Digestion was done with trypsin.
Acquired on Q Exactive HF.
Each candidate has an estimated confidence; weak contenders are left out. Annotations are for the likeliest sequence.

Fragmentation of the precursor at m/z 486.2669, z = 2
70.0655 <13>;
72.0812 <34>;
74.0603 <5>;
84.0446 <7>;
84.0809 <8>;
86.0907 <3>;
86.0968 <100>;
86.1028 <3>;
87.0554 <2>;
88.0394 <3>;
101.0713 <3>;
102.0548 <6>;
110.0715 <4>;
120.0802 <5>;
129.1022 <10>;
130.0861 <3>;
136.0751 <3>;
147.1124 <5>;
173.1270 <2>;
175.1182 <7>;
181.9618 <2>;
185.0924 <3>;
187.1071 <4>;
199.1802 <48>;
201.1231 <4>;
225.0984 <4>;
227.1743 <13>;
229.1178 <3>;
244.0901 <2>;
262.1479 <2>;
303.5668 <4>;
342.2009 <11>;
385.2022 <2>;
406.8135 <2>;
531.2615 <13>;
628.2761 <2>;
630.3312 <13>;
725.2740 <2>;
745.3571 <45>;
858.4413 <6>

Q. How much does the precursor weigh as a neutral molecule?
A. It is 970.519 Da, since (m/z − 1.00728) × 2 gives that value.

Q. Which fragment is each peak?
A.
175.12,y1
531.26,y4
630.33,y5
745.36,y6
858.44,y7
227.17,b2
342.20,b3
199.18,a2
201.12,LD-CO internal
229.12,LD internal
72.08,immonium V
84.04,immonium Q-NH3
86.10,immonium L/I
87.06,immonium N
88.04,immonium D
101.07,immonium Q

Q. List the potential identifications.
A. LLDVNNQR [0.99]

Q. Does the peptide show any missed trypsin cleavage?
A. None were missed.